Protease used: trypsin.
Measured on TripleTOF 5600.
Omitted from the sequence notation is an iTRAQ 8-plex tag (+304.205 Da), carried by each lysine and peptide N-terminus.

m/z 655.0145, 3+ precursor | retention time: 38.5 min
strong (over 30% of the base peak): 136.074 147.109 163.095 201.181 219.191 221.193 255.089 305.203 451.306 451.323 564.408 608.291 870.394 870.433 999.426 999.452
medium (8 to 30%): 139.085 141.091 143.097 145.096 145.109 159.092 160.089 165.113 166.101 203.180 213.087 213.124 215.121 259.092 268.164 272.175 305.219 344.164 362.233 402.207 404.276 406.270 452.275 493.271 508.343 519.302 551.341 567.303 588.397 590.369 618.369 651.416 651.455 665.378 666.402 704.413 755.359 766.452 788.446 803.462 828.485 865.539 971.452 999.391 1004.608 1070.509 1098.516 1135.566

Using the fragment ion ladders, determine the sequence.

For precursor m/z 655.0145 and charge 3+: neutral mass 1962.022 Da.

y series, read from the C-terminus, starting from water plus a proton (19.018):
y1 451.323: +432.305 = K(+304.21)
y2 564.408: +113.085 = L/I
y4 766.452: +202.044 = tentatively D + S, order unknown
y5 865.539: +99.087 = V
Final y -> MH+: 1097.49 = a gap that this step does not resolve

The b series is read from the N-terminus and starts from a proton (1.007):
b1 362.233: +361.226 = G with the terminal +304.21
b2 493.271: +131.038 = M
b3 608.291: +115.020 = D
b4 755.359: +147.068 = F
b5 870.394: +115.035 = D
b6 999.452: +129.058 = E
b7 1098.516: +99.064 = V

That gives GMDFDEVV{202.044}LK; these steps do not settle the rest. L is written for L/I.

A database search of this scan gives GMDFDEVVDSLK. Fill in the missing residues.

202.044: DS, 202.059 by calculation
Total: 1962.023 Da calculated, 1962.022 Da from the precursor.

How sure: secure
What each peak is: 451.323 y1; 564.408 y2; 766.452 y4; 865.539 y5; 362.233 b1; 493.271 b2; 608.291 b3; 755.359 b4; 870.394 b5; 999.452 b6; 1098.516 b7; 1070.509 a7